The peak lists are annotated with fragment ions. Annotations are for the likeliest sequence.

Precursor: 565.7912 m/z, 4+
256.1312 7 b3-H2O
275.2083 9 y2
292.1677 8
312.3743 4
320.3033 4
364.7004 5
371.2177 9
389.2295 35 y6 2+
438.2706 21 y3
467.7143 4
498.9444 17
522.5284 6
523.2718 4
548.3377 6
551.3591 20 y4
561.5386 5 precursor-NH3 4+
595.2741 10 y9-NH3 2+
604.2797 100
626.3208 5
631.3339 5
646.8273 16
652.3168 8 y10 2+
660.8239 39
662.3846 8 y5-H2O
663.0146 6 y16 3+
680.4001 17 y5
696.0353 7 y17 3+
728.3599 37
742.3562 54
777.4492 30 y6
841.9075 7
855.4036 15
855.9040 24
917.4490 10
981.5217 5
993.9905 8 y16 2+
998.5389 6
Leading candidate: SSVLDTILQPDLYPELYKK plus a calcium ion in place of two protons (+37.947 Da), site not determined
Certainty: low
Measured neutral mass: 2259.136 Da

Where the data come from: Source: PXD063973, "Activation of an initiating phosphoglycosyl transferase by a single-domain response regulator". Sample origin: Myxococcus xanthus DK 1622. Sample conditions: strain: DK1622 background; material: cells. Peptides were produced with trypsin as the protease. Instrument: Orbitrap Exploris 480; fragmentation: HCD.